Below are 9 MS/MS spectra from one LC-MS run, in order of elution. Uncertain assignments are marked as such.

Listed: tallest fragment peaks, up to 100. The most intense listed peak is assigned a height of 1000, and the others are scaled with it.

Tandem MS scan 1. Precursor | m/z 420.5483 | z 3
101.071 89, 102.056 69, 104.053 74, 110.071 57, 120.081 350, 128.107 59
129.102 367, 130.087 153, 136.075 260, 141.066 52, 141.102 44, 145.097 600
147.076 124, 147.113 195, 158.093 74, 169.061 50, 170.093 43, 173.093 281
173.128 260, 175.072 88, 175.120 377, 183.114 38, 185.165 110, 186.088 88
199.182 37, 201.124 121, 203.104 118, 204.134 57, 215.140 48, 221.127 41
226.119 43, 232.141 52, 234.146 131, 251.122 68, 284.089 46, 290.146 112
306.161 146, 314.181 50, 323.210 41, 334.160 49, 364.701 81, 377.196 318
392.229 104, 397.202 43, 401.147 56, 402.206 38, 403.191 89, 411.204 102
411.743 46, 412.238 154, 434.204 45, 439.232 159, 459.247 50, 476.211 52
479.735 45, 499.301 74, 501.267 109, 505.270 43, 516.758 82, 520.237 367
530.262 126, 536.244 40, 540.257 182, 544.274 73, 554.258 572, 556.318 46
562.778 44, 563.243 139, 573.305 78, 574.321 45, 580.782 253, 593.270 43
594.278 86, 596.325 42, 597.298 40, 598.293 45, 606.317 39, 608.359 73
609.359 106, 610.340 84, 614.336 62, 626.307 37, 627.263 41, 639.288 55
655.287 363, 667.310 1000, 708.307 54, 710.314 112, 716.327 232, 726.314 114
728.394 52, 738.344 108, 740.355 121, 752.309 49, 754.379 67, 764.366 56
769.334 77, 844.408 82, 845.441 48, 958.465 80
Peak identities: -
Sequence: unidentified

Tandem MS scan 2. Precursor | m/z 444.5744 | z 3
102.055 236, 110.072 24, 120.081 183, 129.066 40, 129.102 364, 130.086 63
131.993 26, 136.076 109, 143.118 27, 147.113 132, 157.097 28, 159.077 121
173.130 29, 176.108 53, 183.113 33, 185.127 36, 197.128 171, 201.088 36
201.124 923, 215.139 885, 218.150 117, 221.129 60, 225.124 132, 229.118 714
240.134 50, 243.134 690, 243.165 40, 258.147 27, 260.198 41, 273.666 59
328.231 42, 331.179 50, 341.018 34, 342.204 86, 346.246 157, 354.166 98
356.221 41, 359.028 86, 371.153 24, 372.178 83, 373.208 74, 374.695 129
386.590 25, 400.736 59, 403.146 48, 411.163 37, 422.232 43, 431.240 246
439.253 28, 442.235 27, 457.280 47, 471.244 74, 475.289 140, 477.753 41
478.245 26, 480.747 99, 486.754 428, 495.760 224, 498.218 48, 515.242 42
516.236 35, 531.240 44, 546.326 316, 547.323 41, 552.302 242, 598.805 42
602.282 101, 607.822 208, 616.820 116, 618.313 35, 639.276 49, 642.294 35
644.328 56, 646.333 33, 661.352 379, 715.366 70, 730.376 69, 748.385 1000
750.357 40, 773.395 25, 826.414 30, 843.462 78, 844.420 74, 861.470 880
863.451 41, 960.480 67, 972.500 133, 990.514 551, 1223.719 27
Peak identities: -
Sequence: no reliable match

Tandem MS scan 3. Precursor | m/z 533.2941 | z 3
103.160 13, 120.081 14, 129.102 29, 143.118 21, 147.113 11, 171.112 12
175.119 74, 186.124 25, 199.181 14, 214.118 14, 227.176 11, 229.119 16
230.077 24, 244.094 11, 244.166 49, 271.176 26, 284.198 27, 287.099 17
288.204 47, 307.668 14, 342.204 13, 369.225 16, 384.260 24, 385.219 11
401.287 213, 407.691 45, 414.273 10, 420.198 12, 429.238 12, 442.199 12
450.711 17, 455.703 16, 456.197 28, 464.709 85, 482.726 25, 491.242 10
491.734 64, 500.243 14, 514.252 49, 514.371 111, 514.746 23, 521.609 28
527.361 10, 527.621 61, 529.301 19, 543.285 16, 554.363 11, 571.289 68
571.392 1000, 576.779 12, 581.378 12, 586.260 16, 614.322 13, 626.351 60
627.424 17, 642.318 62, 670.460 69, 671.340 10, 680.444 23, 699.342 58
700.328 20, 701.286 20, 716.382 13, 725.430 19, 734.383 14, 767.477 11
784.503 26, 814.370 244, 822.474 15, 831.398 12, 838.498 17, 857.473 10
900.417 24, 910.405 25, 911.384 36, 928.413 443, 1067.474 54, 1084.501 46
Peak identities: -
Sequence: none found

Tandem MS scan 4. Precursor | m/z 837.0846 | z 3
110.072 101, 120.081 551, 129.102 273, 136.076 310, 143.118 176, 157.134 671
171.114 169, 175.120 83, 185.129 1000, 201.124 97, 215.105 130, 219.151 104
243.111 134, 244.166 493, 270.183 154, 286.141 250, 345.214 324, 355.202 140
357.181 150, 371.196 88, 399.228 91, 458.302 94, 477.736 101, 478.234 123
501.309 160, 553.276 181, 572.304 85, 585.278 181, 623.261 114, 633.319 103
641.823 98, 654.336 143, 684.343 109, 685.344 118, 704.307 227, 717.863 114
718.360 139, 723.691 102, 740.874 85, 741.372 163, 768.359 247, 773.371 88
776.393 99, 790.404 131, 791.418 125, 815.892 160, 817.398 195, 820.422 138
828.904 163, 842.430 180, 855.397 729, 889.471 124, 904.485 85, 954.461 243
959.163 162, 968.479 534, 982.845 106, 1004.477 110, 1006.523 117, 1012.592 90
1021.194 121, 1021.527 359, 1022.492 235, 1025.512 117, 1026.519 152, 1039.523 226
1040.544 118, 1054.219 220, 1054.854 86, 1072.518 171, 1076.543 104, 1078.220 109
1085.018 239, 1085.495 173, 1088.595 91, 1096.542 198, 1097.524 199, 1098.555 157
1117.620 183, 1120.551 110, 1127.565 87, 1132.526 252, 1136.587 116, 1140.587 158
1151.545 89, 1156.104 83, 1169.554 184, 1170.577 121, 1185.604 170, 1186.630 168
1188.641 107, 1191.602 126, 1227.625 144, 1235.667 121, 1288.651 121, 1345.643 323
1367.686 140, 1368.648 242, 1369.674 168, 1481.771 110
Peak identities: -
Sequence: no reliable match

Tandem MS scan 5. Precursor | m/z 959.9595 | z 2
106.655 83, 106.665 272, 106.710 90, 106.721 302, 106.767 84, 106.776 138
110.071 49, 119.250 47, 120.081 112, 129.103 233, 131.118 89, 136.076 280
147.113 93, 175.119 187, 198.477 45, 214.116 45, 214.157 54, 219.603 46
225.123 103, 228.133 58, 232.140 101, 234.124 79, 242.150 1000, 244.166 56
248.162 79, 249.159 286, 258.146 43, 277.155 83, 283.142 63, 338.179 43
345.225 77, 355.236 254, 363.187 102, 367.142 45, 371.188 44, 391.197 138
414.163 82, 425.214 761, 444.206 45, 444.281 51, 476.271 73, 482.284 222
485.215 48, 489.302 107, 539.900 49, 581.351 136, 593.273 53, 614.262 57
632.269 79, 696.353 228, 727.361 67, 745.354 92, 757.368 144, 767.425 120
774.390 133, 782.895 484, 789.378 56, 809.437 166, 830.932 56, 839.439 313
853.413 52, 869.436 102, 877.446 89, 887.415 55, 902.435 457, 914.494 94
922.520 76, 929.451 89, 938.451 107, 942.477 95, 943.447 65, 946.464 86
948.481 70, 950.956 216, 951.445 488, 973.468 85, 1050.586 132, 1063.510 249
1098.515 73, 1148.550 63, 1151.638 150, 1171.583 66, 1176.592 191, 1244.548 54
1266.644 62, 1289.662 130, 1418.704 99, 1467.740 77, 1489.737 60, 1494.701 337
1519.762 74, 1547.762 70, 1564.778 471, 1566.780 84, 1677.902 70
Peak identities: -
Sequence: no peptide assigned
A peptide near this m/z would explain some peaks: IQLPSNDTGALLGYLSEK (2+), giving y1 at 147.113, b2 at 242.150, b3 at 355.236, y3 at 363.187, y4 at 476.271, y6 at 696.353, y7 at 809.437, b8 at 869.436, y8 at 922.520, y10 at 1050.586, y11 at 1151.638, y14 at 1467.740, y15 at 1564.778

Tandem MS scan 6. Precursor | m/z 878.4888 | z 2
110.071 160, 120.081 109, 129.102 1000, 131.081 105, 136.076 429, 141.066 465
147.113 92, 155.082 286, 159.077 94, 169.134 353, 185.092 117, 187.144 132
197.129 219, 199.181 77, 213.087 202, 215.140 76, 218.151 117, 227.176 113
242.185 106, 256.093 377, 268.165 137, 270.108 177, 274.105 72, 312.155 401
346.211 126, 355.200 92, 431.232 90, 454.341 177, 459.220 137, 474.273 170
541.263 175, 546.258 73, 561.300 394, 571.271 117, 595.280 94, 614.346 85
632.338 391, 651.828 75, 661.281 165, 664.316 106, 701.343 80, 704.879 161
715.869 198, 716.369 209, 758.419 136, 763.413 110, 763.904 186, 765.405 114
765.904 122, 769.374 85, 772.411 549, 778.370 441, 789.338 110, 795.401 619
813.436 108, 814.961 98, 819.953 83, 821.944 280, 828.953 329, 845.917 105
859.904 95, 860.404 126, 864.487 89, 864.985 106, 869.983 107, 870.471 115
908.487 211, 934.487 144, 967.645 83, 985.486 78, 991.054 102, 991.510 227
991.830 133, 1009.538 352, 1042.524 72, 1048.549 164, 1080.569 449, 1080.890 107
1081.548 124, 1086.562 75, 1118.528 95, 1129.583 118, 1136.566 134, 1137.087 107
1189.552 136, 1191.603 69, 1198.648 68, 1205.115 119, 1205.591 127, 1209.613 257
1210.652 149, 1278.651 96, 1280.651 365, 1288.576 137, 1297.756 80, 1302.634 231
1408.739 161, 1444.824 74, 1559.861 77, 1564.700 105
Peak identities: -
Sequence: not identified
A peptide near this m/z would explain some peaks: GTDPGLSTDIFHTEELDYIKAEATLYASGAGAAK (4+), giving y1 at 147.113, b2 at 159.077, y2 at 218.151, b3 at 274.105, y4 at 346.211, b6 at 541.263, y7 at 561.300, y8 at 632.338, y9 at 795.401, y10 at 908.487, y12 at 1080.569, y13 at 1209.613, y14 at 1280.651, y15 at 1408.739

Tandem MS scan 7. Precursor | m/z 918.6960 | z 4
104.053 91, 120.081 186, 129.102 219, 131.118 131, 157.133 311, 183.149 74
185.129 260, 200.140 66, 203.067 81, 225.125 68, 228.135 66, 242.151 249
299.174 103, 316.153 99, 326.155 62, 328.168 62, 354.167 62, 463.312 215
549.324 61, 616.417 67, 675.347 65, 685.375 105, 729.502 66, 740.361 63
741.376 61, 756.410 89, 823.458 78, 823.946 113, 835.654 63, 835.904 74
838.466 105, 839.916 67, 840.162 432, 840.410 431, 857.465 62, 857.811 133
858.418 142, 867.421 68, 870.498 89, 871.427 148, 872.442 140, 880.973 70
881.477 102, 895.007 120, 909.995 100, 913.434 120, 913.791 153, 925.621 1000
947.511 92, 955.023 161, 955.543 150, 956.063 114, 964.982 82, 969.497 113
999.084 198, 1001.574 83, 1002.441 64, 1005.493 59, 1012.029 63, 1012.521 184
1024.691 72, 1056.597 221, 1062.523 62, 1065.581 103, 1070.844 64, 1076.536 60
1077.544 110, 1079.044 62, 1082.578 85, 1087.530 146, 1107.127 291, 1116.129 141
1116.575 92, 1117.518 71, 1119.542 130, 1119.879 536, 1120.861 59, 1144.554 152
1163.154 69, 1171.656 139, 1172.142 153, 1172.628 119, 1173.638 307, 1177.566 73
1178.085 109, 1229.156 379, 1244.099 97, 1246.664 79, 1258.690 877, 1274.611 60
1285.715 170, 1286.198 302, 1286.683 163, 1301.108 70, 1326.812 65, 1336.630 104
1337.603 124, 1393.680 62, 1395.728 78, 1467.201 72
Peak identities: -
Sequence: no reliable match

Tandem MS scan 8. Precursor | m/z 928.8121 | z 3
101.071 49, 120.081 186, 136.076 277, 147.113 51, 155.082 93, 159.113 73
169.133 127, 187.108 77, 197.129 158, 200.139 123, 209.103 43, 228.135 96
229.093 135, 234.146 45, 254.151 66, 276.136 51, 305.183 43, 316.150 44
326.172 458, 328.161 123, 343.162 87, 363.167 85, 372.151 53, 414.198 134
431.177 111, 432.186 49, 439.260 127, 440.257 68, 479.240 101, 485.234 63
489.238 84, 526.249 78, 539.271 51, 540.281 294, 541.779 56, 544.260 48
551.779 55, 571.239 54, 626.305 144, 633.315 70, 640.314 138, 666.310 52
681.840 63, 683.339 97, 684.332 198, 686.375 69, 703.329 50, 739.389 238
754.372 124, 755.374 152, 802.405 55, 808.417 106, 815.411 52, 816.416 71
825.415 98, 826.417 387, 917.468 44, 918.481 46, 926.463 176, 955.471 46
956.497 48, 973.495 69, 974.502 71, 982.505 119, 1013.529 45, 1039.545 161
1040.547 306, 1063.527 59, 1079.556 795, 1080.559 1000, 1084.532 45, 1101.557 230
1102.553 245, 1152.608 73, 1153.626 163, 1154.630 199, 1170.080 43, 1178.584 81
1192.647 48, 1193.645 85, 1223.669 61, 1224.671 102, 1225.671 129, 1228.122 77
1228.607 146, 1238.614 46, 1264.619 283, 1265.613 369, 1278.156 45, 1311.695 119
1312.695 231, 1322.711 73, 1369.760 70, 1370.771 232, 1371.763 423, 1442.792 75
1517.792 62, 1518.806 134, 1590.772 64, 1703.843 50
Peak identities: -
Sequence: unidentified
A peptide near this m/z would explain some peaks: SVEDLSAILTAAGSSFASK (2+), giving y1 at 147.113, b2 at 187.108, y2 at 234.146, y3 at 305.183, b3 at 316.150, b4 at 431.177, b5 at 544.260, y7 at 683.339, y8 at 754.372, b8 at 815.411, y9 at 825.415, y10 at 926.463, y11 at 1039.545, y13 at 1223.669

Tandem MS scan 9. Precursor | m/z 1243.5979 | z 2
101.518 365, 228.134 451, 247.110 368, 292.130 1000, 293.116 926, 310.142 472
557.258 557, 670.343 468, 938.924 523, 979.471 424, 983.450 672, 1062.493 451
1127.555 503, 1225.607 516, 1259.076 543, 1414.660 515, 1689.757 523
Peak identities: -
Sequence: not identified

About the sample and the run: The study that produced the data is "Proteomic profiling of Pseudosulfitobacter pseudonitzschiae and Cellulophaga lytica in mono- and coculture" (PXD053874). Species listed for the study: Cellulophaga lytica and Pseudosulfitobacter pseudonitzschiae. Sample details: material: cells from agar colonies; medium: RMAR agar (1.2% agar). Proteins were subjected to digestion with trypsin. For these measurements the instrument was Orbitrap Exploris 480 and fragmentation was done by HCD.